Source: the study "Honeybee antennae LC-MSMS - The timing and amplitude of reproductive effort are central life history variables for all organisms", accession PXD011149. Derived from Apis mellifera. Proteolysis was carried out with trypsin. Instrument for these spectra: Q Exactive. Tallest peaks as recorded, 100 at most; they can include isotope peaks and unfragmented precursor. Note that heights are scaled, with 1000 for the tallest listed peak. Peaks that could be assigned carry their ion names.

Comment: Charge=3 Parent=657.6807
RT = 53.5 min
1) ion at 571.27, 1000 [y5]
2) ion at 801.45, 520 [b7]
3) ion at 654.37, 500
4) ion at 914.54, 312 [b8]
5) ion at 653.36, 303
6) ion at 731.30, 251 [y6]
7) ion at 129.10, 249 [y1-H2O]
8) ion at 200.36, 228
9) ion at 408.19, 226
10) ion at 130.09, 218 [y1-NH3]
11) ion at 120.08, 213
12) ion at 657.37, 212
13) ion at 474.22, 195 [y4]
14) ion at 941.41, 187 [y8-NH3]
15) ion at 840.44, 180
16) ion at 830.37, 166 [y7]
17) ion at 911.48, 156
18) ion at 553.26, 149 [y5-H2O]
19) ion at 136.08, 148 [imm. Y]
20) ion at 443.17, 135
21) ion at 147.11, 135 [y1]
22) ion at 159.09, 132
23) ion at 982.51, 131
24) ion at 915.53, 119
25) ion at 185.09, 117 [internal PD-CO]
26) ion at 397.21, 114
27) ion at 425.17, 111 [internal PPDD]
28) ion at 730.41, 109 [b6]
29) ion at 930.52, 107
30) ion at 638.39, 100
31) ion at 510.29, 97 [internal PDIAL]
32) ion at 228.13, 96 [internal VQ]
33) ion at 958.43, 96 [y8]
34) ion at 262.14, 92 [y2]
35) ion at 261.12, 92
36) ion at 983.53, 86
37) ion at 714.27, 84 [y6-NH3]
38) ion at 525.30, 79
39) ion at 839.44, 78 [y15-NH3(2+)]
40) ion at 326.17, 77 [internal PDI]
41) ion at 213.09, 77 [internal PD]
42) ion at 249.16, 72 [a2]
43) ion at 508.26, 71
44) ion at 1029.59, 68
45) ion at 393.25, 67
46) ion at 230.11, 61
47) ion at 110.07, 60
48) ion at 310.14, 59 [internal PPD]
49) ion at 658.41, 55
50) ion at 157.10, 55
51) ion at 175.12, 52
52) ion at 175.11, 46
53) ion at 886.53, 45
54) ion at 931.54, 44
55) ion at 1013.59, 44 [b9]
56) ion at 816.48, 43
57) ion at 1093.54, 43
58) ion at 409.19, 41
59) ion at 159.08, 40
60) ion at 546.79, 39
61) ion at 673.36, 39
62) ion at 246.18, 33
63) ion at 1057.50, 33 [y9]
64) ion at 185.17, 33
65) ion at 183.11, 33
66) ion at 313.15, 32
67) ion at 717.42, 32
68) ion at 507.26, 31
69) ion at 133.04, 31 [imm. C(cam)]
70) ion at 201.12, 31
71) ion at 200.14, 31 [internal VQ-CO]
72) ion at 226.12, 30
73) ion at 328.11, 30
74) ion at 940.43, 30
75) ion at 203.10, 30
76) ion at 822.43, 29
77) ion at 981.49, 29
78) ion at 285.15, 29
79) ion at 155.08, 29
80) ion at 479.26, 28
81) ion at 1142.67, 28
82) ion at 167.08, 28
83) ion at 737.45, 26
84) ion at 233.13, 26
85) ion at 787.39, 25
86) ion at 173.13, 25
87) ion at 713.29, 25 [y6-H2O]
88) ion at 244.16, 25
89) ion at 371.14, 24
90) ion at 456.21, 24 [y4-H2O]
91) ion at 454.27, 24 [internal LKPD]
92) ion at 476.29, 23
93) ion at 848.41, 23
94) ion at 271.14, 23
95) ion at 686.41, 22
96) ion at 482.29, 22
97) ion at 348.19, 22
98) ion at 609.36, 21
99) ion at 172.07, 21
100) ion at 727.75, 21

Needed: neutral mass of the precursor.
It comes to 1970.020 Da, via (m/z − 1.00728) × 3.

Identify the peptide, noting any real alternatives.
YLKPDIALVQVC[Carbamidomethyl]PPDDK
How sure: near certain, 99%
Alternatives: none close